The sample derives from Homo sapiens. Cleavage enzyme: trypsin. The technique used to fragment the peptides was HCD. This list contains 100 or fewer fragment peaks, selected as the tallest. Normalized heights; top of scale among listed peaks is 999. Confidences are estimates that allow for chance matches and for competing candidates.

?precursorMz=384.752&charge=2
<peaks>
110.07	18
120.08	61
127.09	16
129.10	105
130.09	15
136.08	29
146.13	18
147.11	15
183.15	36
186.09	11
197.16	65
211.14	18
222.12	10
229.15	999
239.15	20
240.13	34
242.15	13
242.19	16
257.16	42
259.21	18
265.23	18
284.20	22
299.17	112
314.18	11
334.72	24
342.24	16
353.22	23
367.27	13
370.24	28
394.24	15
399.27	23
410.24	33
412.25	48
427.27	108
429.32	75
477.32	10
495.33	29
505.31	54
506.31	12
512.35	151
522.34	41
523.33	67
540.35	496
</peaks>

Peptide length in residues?
Residues: 7.

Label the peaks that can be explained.
229.15 (y2), 342.24 (y3), 257.16 (b2), 314.18 (b3), 427.27 (b4), 540.35 (b5), 211.14 (y2-H2O), 239.15 (b2-H2O), 240.13 (b2-NH3), 410.24 (b4-NH3), 522.34 (b5-H2O), 523.33 (b5-NH3), 399.27 (a4), 512.35 (a5), 186.09 (internal-QG), 284.20 (internal-GLL), 299.17 (internal-QGL), 412.25 (internal-QGLL)

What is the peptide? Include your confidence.
KQGLLPL
Assignment confidence: 0.90

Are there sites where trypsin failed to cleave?
Missed sites: 1, after K1.

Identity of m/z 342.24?
Ion: y3. m/z: 342.24. Corresponds to the last 3 residues (LPL), charge 1+.

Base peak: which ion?
The ion y2 gives the peak at m/z 229.15; it corresponds to the last 2 residues (PL), charge 1+.

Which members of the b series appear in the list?
b2, b3, b4 and b5.